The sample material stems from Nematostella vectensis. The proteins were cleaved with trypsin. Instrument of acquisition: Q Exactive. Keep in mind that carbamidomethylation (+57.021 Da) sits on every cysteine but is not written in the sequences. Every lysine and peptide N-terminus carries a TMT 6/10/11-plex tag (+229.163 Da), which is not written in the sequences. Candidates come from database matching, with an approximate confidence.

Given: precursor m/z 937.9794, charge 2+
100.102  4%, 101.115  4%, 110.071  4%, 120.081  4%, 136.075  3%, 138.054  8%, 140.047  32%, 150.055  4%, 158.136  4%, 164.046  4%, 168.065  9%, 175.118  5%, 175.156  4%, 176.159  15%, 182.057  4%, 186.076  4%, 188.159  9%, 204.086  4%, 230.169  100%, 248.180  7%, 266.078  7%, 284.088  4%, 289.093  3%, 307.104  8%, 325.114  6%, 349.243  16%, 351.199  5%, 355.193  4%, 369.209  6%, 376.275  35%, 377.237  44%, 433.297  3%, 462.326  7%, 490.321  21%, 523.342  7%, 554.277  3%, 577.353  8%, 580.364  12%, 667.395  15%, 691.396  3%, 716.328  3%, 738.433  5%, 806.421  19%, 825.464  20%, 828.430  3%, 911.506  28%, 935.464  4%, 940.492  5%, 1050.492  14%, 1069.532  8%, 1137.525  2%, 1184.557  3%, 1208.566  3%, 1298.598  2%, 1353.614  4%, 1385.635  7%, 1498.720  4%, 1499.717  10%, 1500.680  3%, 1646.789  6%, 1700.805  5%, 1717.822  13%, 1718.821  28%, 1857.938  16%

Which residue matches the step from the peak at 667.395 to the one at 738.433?
Difference 71.038, in line with alanine (A) (residue mass 71.037).

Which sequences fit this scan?
#1 FISNDEDSASGFK (99%)

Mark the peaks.
y1 +K (376.275), y2 +F (523.342), y3 +G (580.364), y4 +S (667.395), y5 +A (738.433), y6 +S (825.464), y7 +D (940.492), y8 +E (1069.532), y9 +D (1184.557), y10 +N (1298.598), y11 +S (1385.635), y12 +I (1498.720), b1 +F (377.237), b2 +I (490.321), b3 +S (577.353), b4 +N (691.396), b5 +D (806.421), b6 +E (935.464), b7 +D (1050.492), b8 +S (1137.525), b9 +A (1208.566), a1 (349.243), a2 (462.326), imm F (120.081), cleaved tag (230.169)

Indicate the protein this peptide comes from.
Uncharacterized protein (NEMVEDRAFT_v1g245497, A7SIK0), residues 298 to 310.

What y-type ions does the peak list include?
y1, y2, y3, y4, y5, y6, y7, y8, y9, y10, y11 and y12.

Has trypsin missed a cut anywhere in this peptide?
No, none.